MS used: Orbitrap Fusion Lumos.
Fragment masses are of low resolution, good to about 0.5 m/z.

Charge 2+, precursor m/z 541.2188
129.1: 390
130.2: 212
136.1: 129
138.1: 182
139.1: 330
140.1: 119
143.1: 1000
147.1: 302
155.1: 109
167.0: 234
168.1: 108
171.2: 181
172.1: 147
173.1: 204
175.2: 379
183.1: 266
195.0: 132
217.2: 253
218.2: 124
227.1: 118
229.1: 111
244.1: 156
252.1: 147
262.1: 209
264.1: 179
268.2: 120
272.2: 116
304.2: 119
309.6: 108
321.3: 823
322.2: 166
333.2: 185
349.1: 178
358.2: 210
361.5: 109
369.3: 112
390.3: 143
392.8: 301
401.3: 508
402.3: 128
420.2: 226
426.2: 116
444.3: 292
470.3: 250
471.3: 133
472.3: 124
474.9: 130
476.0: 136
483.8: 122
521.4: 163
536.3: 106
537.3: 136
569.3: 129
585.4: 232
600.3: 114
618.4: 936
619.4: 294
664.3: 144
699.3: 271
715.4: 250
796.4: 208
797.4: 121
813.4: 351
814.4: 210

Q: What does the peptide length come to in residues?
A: 9 amino acid residues.

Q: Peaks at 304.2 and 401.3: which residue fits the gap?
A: Observed difference: 97.1. Matching residue: proline (P). Residue mass: 97.1.

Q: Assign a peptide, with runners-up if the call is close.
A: GLNNDS[Phospho]PER, 0.99

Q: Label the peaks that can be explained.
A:
175.2: y1
304.2: y2
401.3: y3
171.2: b2
470.3: y4-H3PO4
585.4: y5-H3PO4
699.3: y6-H3PO4
813.4: y7-H3PO4
268.2: b3-NH3
664.3: b6-NH3
143.1: a2
402.3: y3 isotope
814.4: y7-H3PO4 isotope

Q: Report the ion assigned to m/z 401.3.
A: What appears at m/z 401.3 is y3, namely the last 3 residues (PER), charge 1+.

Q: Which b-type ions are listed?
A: b2.

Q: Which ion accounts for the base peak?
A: The signal at m/z 143.1 corresponds to a2, namely the first 2 residues (GL), charge 1+, minus CO.